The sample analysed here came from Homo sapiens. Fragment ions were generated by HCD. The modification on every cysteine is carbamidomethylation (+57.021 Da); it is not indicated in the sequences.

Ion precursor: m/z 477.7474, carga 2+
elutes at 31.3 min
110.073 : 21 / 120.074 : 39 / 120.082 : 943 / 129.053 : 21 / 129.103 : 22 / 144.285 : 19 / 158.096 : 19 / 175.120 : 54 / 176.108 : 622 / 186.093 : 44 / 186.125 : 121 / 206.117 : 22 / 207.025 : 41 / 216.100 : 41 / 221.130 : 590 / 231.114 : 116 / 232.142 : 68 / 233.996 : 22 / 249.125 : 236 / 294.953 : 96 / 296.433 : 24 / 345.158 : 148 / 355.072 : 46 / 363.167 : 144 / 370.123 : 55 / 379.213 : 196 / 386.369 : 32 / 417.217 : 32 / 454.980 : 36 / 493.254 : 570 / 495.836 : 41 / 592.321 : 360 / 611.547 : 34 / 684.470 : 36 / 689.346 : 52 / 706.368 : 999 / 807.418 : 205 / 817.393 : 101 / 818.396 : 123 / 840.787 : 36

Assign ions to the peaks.
175.12 y1; 232.14 y2; 379.21 y3; 493.25 y4; 592.32 y5; 706.37 y6; 807.42 y7; 249.13 b2; 363.17 b3; 158.10 y1-NH3; 689.35 y6-NH3; 231.11 b2-H2O; 345.16 b3-H2O; 221.13 a2; 216.10 internal TN; 120.08 imm. F

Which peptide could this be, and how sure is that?
FTNVNFGR [almost certain]